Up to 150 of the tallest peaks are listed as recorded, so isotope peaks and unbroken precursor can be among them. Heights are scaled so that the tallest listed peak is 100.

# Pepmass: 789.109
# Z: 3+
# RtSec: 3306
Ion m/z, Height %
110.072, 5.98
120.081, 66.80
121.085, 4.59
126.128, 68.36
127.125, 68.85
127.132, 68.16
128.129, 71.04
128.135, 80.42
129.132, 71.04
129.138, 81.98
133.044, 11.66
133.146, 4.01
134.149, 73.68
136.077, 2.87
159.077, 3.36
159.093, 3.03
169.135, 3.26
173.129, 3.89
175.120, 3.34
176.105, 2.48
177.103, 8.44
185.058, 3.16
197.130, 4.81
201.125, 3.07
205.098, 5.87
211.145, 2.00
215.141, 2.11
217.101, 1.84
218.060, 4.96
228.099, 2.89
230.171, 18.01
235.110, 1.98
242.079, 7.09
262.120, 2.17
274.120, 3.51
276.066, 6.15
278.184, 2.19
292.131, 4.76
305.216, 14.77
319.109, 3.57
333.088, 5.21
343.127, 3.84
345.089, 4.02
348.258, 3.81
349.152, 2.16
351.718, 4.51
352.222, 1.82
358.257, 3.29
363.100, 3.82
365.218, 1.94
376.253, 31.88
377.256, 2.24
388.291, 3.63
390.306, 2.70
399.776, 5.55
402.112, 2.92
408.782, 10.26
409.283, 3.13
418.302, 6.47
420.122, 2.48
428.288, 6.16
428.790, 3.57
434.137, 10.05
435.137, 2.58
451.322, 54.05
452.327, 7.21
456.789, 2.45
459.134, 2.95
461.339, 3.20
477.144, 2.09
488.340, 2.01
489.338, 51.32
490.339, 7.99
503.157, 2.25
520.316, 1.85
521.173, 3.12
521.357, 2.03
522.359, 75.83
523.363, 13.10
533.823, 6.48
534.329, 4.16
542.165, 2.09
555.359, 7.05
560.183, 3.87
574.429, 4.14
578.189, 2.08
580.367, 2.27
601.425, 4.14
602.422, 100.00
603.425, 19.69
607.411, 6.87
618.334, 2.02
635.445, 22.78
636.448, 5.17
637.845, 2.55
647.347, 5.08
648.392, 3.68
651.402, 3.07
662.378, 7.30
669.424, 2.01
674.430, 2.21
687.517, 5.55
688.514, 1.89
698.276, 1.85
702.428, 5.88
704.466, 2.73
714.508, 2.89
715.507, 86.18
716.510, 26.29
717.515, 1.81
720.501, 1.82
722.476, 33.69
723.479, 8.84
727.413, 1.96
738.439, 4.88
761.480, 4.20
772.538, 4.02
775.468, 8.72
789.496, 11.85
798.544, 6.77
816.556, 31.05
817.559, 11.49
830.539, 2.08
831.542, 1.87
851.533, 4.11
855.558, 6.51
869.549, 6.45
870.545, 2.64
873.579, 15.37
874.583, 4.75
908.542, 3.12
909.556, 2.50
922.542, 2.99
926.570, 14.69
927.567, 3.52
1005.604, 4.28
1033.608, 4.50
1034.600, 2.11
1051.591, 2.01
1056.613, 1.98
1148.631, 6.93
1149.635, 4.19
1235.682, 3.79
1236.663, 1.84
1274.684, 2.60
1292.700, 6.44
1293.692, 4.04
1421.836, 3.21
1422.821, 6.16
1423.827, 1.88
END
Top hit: [+304.2071]-AILITGC[+57.0215]DSGFGFSLAK[+304.2071]
Chance of being right: 99%
Alternative assignments: nothing close
Theoretical neutral mass: 2364.3008 Da
Matched intensity: 83%
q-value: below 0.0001
Protein match: D-beta-hydroxybutyrate dehydrogenase, mitochondrial (Bdh1, Q80XN0)
Residues: 57-73
Protein's organism: Mus musculus
Assigned peaks:
602.42: b3
715.51: b4
129.14: tag reporter
128.14: tag reporter
522.36: y2
134.15: tag reporter
128.13: tag reporter
129.13: tag reporter
127.13: tag reporter
126.13: tag reporter
127.13: tag reporter
120.08: imm F
451.32: y1
489.34: b2
722.48: y4
376.25: b1
816.56: b5
716.51: b4 iso1
635.45: y3
603.43: b3 iso1
873.58: b6
305.22: tag ion
926.57: y6
523.36: y2 iso1
133.04: imm C(cam)
817.56: b5 iso1
434.14: int TGC[+57.0215]D
723.48: y4 iso1
177.10: int GF-28
490.34: b2 iso1
452.33: y1 iso1
1148.63: b8
798.54: b5-18
855.56: b6-18
869.55: y5
1292.70: b10
276.07: int C[+57.0215]D
205.10: int GF
687.52: a4
333.09: int GC[+57.0215]D
636.45: y3 iso1
218.06: int GC[+57.0215]
197.13: int IT-18
292.13: int SGF
874.58: b6 iso1
121.09: imm F iso1
1033.61: b7
1149.64: b8 iso1
574.43: a3
851.53: y5-18
345.09: int C[+57.0215]DS-18
133.15: tag reporter
173.13: int SL-28
363.10: int C[+57.0215]DS
348.26: a1
319.11: int TGC[+57.0215]
927.57: y6 iso1
274.12: int SGF-18
159.08: int TG
461.34: a2
201.13: int SL
704.47: y4-18
870.55: y5 iso1
1274.68: b10-18
435.14: int TGC[+57.0215]D iso1
420.12: int GC[+57.0215]DS
377.26: b1 iso1
262.12: int GFG
349.15: int SGFG
215.14: int IT
235.11: int FS
1056.61: y7-17
217.10: int FS-18
717.52: b4 iso2
Likely interfering peptide: [+304.2071]-NSGVLFENQLLQIGVK[+304.2071], 3+, precursor 789.81. Ions: y3 607.41, b4 662.38, y4 720.50, b5 775.47, b6 922.54

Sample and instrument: The sample analysed here came from Mus musculus. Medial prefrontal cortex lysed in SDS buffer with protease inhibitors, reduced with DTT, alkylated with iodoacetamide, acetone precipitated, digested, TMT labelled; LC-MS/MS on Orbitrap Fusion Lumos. Experimental condition: material: medial prefrontal cortex. Digestion protease: trypsin. Mass spectrometer used: Orbitrap Fusion Lumos.